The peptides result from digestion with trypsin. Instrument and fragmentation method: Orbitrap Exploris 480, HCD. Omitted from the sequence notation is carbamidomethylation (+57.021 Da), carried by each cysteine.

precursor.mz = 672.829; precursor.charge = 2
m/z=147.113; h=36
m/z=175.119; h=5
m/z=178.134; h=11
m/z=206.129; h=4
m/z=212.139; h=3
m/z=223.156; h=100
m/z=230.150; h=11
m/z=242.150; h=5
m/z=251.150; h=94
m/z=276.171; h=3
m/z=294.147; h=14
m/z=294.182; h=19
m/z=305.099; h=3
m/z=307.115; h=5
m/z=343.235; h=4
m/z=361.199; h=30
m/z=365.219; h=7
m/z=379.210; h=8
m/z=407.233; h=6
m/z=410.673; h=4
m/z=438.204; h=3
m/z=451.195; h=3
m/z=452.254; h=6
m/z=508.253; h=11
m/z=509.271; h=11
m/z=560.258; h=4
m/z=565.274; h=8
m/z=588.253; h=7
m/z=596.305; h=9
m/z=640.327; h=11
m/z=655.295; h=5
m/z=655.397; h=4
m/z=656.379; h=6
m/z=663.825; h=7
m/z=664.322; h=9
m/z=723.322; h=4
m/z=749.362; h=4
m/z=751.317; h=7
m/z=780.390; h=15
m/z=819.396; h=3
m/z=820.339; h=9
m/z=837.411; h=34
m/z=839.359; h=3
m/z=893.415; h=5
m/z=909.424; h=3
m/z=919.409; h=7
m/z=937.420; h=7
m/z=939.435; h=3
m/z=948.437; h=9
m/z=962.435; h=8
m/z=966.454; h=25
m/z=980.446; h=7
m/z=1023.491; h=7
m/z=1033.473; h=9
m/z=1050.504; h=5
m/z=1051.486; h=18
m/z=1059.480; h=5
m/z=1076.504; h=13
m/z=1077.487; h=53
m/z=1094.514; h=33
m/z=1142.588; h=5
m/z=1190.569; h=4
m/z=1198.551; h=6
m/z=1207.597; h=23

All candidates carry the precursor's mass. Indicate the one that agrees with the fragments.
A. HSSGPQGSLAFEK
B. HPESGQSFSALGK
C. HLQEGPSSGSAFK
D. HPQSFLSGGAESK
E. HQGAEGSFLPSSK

C - HLQEGPSSGSAFK. The number of matched b and y ions is 3 for A, 4 for B, 20 for C, 3 for D and 3 for E.

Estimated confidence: 99%
Ions assigned: 223.156 -> a2, 251.150 -> b2, 1077.487 -> y11-NH3, 147.113 -> y1, 837.411 -> y9, 1094.514 -> y11, 361.199 -> b3-H2O, 966.454 -> y10, 1207.597 -> y12, 294.182 -> y2, 1051.486 -> b11, 780.390 -> y8, 1076.504 -> y11-H2O, 509.271 -> y5, 508.253 -> b4, 948.437 -> y10-H2O, 664.322 -> prec-NH3++, 1033.473 -> b11-H2O, 596.305 -> y6, 379.210 -> b3, 565.274 -> b5, 962.435 -> b10-H2O, 365.219 -> y3, 663.825 -> prec-H2O++, 980.446 -> b10, 1023.491 -> a11, 1198.551 -> b12, 452.254 -> y4, 893.415 -> b9, 242.150 -> internal LQ, 1190.569 -> y12-NH3, 749.362 -> b7, 819.396 -> y9-H2O, 276.171 -> y2-H2O, 438.204 -> b9-H2O++